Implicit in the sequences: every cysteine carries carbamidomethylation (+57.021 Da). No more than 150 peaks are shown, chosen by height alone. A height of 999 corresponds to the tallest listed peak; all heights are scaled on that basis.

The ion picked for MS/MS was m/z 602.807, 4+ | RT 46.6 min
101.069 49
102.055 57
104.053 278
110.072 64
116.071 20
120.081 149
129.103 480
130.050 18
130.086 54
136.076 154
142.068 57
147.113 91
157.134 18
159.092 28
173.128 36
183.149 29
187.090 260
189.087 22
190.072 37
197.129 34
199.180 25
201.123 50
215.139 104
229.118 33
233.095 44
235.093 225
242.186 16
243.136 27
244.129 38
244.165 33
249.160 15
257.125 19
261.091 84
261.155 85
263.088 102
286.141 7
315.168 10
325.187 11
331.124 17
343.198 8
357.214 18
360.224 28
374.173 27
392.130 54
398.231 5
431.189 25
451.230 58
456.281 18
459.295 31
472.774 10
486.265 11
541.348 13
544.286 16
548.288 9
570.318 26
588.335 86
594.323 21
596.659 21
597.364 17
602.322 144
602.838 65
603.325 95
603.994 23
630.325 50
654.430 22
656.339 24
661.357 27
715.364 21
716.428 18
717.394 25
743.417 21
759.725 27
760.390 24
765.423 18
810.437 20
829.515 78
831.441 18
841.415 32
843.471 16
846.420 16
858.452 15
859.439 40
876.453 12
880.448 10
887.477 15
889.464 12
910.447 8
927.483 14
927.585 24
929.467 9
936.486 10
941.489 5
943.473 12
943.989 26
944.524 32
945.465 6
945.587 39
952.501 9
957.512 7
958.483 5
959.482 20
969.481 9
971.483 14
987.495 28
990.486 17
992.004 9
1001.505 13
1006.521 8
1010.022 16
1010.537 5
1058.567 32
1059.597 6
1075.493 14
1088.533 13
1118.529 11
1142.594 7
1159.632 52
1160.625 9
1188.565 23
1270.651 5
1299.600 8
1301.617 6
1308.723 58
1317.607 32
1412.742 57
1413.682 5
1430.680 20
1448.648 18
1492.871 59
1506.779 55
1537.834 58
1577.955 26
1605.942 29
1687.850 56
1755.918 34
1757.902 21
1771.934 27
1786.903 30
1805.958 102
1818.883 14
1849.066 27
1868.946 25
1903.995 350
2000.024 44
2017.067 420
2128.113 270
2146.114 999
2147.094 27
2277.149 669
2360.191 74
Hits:
- MMEIMTREVQTNDLKEVVNK | 99%
Calculated monoisotopic mass: 2407.1909 Da
Matched intensity: 61%
Cleavages seen: 13 of 19
Assignments: 102.055 imm(E), 104.053 imm(M), 129.103 y1-H2O+, 130.086 y1-NH3+, 147.113 y1+, 201.123 int. EV-CO, 215.139 int. EI-CO, 229.118 int. EV, 233.095 int. MT, 235.093 a2+, 242.186 int. LK, 243.136 int. EI, 244.129 y2-NH3+, 261.091 int. ME, 261.155 y2+, 263.088 b2+, 331.124 int. TND, 343.198 y3-NH3+, 357.214 int. DLK, 360.224 y3+, 374.173 int. MEI, 392.130 b3+, 456.281 int. KEVV, 459.295 y4+, 472.774 y8++, 486.265 int. TREV, 570.318 y5-H2O+, 588.335 y5+, 716.428 y6+, 759.725 y19+++, 829.515 y7+, 943.989 y16-NH3++, 952.501 y16++, 1142.594 y10-NH3+, 1159.632 y10+, 1270.651 y11-NH3+, 1755.918 y15-NH3+, 1903.995 y16+, 2000.024 y17-NH3+, 2017.067 y17+, 2128.113 y18-H2O+, 2146.114 y18+, 2277.149 y19+

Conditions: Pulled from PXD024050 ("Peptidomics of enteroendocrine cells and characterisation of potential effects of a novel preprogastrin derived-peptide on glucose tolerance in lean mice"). Species: Mus musculus. Take into account that no protease digestion was applied to these peptides. For these measurements the instrument was Q Exactive.